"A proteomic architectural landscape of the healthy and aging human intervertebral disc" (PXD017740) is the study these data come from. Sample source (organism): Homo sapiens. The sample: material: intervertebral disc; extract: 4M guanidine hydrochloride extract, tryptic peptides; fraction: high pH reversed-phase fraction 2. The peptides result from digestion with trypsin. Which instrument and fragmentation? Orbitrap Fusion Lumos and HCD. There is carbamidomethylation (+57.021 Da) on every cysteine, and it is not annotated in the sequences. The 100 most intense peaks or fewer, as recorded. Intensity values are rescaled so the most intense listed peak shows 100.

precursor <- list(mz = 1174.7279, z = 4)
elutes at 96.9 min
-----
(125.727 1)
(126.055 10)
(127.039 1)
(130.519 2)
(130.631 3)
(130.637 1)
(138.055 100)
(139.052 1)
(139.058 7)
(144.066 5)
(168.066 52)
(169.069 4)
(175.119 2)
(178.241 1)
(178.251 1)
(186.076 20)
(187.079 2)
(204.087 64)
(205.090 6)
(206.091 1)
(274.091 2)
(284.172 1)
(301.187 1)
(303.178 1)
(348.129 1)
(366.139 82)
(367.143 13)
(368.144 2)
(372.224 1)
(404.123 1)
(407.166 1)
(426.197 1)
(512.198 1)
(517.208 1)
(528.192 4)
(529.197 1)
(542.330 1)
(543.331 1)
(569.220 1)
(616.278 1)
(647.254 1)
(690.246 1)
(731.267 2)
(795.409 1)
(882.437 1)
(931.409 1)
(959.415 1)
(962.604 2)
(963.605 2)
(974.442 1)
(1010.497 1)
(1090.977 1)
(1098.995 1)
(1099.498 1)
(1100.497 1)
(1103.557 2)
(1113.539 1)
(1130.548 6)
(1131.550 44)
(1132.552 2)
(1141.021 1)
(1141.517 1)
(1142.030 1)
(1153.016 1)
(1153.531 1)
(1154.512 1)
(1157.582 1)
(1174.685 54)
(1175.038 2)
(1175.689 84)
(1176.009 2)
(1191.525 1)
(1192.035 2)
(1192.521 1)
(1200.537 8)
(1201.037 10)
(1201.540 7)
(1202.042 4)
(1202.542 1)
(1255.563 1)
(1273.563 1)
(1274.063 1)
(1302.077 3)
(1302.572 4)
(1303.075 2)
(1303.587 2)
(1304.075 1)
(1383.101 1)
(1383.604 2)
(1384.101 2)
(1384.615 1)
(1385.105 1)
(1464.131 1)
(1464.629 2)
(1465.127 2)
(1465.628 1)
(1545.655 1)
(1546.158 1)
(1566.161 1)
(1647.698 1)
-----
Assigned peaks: no assignments
Likeliest peptide: no confident match
Observed mass: 4694.882 Da